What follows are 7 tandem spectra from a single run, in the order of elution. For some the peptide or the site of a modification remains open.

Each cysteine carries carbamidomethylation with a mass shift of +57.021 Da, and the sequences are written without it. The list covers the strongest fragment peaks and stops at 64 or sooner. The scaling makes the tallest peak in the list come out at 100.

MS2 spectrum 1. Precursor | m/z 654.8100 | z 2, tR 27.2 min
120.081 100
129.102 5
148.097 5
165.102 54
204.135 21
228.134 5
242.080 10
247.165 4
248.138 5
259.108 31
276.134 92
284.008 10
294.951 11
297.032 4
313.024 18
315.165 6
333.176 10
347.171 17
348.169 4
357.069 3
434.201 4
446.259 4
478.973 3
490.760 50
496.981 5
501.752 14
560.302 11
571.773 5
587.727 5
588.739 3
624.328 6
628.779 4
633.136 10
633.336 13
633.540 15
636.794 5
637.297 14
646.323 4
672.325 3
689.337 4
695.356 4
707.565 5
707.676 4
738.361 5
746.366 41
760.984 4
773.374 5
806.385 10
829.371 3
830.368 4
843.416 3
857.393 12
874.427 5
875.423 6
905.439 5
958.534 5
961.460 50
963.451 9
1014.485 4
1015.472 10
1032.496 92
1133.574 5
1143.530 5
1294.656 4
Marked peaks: 204.135 y2, 333.176 y3, 446.259 y4, 560.302 y5, 746.366 y7, 874.427 y8, 961.460 y9, 1032.496 y10, 276.134 b2, 347.171 b3, 434.201 b4, 129.102 y1-H2O, 315.165 y3-H2O, 672.325 y6-NH3, 857.393 y8-NH3, 1014.485 y10-H2O, 1015.472 y10-NH3, 1143.530 y11-NH3, 571.773 y11-H2O^2, 259.108 b2-NH3, 248.138 a2, 228.134 int(NL), 120.081 F immonium, 875.423 y8 iso1
Ranking:
* FQASQGENLEGK isolated at M+1, 0.90
Modifications: none

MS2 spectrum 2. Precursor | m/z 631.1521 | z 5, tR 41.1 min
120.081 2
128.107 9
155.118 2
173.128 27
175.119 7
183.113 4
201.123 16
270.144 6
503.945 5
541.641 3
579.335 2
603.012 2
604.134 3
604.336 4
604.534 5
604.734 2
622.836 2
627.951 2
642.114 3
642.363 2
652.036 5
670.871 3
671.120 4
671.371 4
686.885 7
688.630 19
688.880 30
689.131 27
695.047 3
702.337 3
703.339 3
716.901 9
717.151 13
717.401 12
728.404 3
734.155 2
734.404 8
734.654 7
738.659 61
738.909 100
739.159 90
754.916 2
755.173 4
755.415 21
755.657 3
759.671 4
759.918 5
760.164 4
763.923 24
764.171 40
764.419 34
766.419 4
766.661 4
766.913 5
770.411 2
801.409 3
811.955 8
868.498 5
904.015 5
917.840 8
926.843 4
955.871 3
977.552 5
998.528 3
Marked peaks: 175.119 y1, 703.339 y6, 622.836 y10^2, 686.885 y11^2, 755.415 y12^2, 503.945 y12^3, 811.955 y13^2, 541.641 y13^3, 868.498 y14^2, 579.335 y14^3, 904.015 y15^2, 603.012 y15^3, 977.552 y16^2, 652.036 y16^3, 695.047 y17^3, 917.840 y23^3, 201.123 b2, 183.113 b2-H2O, 270.144 b3-H2O, 173.128 a2, 120.081 F immonium
Ranking:
* VTSIADRLNVEFALIHKERKKANEVDR, 0.90
Modifications: none; Precursor mass error: -0.7 ppm

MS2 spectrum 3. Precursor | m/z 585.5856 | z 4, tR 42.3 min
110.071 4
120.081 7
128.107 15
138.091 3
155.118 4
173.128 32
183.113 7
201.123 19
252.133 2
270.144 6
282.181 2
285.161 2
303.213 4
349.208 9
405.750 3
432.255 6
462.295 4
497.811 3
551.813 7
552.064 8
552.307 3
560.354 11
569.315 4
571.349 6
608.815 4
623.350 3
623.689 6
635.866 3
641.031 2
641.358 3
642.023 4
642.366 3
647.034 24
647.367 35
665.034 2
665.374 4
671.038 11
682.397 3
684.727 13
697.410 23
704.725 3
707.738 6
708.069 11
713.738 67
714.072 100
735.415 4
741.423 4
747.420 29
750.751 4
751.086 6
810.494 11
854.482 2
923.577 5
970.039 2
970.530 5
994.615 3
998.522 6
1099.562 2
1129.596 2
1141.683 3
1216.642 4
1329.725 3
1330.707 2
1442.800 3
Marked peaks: 303.213 y2, 432.255 y3, 560.354 y4, 697.410 y5, 349.208 y5^2, 810.494 y6, 405.750 y6^2, 923.577 y7, 462.295 y7^2, 994.615 y8, 497.811 y8^2, 1141.683 y9, 571.349 y9^2, 635.866 y10^2, 623.350 y15^3, 970.039 y16^2, 647.034 y16^3, 684.727 y17^3, 713.738 y18^3, 747.420 y19^3, 201.123 b2, 970.530 b9, 183.113 b2-H2O, 270.144 b3-H2O, 173.128 a2, 110.071 H immonium, 120.081 F immonium, 647.367 y16^3 iso1, 714.072 y18^3 iso1
Ranking:
* VTSIADRLNVEFALIHKERK, 0.99
Modifications: none; Precursor mass error: +0.5 ppm

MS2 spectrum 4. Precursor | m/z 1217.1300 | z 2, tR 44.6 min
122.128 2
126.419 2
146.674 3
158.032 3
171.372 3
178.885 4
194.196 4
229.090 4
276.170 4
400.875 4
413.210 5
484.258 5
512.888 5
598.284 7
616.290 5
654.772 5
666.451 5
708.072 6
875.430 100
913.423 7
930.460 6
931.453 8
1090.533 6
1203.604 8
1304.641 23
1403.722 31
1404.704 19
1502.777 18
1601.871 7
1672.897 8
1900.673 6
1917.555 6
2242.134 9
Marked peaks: 875.430 y7, 1203.604 y10, 1304.641 y11, 1403.722 y12, 1502.777 y13, 1601.871 y14, 1672.897 y15, 413.210 b4, 484.258 b5, 930.460 b9, 598.284 int(PQEDK)
Ranking:
* INNAAFEAVVVTNTIPQEDKMK isolated at M+1, 0.90
Modifications: none

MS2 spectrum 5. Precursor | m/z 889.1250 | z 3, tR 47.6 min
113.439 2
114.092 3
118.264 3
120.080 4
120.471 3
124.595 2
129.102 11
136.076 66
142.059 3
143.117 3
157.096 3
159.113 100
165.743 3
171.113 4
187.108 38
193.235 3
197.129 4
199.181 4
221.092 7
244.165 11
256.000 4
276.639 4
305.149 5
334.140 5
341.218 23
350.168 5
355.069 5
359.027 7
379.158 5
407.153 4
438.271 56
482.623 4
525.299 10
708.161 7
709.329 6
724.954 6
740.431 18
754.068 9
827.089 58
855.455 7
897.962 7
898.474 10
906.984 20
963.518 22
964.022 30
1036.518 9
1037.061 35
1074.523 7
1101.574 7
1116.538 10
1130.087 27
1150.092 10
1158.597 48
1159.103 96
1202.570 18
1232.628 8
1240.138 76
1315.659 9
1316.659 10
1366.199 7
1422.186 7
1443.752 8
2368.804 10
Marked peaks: 244.165 y2, 341.218 y3, 171.113 y3^2, 438.271 y4, 525.299 y5, 740.431 y7, 855.455 y8, 1202.570 y11, 1315.659 y12, 1443.752 y13, 906.984 y16^2, 963.518 y17^2, 1037.061 y18^2, 1101.574 y19^2, 1130.087 y20^2, 1158.597 y21^2, 1240.138 y22^2, 827.089 y22^3, 187.108 b2, 350.168 b3, 129.102 y1-H2O, 898.474 y16-NH3^2, 1150.092 y21-NH3^2, 159.113 a2, 221.092 int(YG), 334.140 int(GEF), 407.153 int(YGGE), 120.080 F immonium, 136.076 Y immonium, 964.022 y17^2 iso1, 1159.103 y21^2 iso1, 1316.659 y12 iso1
Ranking:
* SVYGGEFIQQLKLSMEDSKSPPPK, 0.99
Modifications: none; Precursor mass error: +2.3 ppm

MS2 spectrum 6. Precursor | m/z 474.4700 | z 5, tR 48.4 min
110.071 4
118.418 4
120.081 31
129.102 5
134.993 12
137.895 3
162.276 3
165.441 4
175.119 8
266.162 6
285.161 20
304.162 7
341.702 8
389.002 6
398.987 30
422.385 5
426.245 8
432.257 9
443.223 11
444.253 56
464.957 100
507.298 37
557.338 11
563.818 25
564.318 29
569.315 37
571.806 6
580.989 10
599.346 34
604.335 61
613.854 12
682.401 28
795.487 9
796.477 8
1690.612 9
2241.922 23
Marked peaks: 175.119 y1, 304.162 y2, 432.257 y3, 569.315 y4, 285.161 y4^2, 682.401 y5, 341.702 y5^2, 795.487 y6, 507.298 y8^2, 604.335 y15^3, 444.253 b4, 557.338 b5, 563.818 b10^2, 120.081 b2-NH3^2, 426.245 b4-H2O, 266.162 int(HK), 110.071 H immonium, 564.318 b10^2 iso1
Ranking:
* RVTSIADRLNVEFALIHKER isolated at M+1, 0.70
* RVTSIADRLN[+0.9840]VEFALIHKER, 0.20
A deamidated peptide is hard to tell from a heavier isotope of the unmodified one.

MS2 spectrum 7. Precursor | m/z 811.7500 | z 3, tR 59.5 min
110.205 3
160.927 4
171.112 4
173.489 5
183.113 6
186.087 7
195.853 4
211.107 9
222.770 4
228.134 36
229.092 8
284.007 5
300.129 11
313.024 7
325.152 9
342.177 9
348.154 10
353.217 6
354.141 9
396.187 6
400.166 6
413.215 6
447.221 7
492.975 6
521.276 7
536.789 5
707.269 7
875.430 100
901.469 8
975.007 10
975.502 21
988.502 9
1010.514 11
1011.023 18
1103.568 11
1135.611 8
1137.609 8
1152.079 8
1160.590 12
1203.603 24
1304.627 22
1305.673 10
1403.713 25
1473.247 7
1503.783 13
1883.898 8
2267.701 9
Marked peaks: 521.276 y4, 875.430 y7, 988.502 y8, 1203.603 y10, 1304.627 y11, 1403.713 y12, 901.469 y16^2, 975.007 y17^2, 1010.514 y18^2, 228.134 b2, 342.177 b3, 413.215 b4, 211.107 b2-NH3, 325.152 b3-NH3, 396.187 b4-NH3, 171.112 int(AV), 186.087 int(NA), 229.092 int(NN), 300.129 int(NNA), 348.154 int(AFE), 447.221 int(FEAV), 975.502 y17^2 iso1, 1011.023 y18^2 iso1
Ranking:
* INNAAFEAVVVTNTIPQEDKMK isolated at M+1, 0.50
* INNAAFEAVVVTN[+0.9840]TIPQEDKMK, 0.20
* INN[+0.9840]AAFEAVVVTNTIPQEDKMK, 0.15

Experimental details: Source organism: Homo sapiens. Digest: trypsin. The fragmentation method was HCD.